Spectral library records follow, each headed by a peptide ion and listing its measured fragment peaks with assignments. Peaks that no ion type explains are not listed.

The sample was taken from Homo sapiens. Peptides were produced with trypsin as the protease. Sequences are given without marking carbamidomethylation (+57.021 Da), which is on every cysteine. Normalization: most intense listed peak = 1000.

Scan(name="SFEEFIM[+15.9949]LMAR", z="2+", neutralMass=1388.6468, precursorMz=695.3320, x=np.array([104.053, 120.081, 175.118, 207.112, 235.106, 246.156, 377.195, 490.279, 573.316, 637.312, 686.400, 750.397, 833.465, 897.462, 962.507, 1026.505, 1091.551, 1155.550]), height=np.array([75, 631, 278, 1000, 412, 111, 102, 144, 180, 282, 229, 196, 362, 254, 238, 236, 364, 225]), ion=["Imm-M", "Imm-F", "y1", "a2", "b2", "y2", "y3", "y4", "y5-CH4SO", "y5", "y6-CH4SO", "y6", "y7-CH4SO", "y7", "y8-CH4SO", "y8", "y9-CH4SO", "y9"])
Confidence in the match: almost certain, 99%

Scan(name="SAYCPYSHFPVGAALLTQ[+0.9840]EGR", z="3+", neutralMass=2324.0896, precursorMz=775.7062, x=np.array([110.071, 120.080, 131.081, 133.042, 136.075, 157.133, 159.075, 169.132, 175.118, 181.096, 185.127, 187.142, 197.127, 200.102, 215.113, 215.138, 225.096, 227.173, 232.139, 235.106, 245.129, 254.148, 296.104, 322.137, 324.099, 361.180, 485.210, 490.225, 557.223, 591.270, 632.279, 704.355, 817.435, 888.477, 922.459, 959.513, 1002.482, 1016.529, 1113.429, 1115.590, 1212.652, 1359.707]), height=np.array([151, 219, 152, 159, 1000, 77, 184, 112, 146, 222, 75, 45, 102, 52, 45, 73, 56, 63, 143, 49, 65, 50, 87, 157, 109, 127, 75, 50, 72, 620, 219, 458, 306, 208, 169, 70, 79, 338, 127, 95, 630, 131]), ion=["Imm-H", "Imm-F", "a2", "Imm-C(cam)", "Imm-Y", "int. AL-CO", "b2", "int. PV-CO", "y1", "y3^2", "int. AL", "int. LT-CO", "int. PV", "int. GAA", "y2-NH3", "int. LT", "int. SH", "int. LL", "y2", "int. AY", "int. FP", "int. PVG", "int. YC-CO", "b3", "int. YC", "y3", "int. PYSH", "y4", "b9^2", "y5", "int. PYSHF", "y6", "y7", "y8", "y17^2", "y9", "y18^2", "y10", "b9", "y11", "y12", "y13"])
Confidence in the match: almost certain, 99%